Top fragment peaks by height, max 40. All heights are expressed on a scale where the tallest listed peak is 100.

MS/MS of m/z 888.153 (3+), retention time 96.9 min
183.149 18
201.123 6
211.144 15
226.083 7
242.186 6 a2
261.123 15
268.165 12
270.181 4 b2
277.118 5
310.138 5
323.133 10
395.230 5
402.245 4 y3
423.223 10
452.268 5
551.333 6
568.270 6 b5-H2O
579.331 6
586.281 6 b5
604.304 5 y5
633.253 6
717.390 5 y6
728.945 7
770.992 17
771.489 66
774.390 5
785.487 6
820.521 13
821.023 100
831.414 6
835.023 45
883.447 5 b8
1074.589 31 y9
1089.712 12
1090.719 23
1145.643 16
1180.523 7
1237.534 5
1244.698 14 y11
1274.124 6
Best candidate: (cam)-VIDSNPLSPPDLIVAPFLLSDINR
How sure: 40%
Measured neutral mass: 2661.437 Da

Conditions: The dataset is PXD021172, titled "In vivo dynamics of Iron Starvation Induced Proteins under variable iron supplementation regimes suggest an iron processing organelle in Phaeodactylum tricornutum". The biological source of the sample is Phaeodactylum tricornutum. Experimental condition: material: cells. Digest: trypsin. Run on Q Exactive Plus.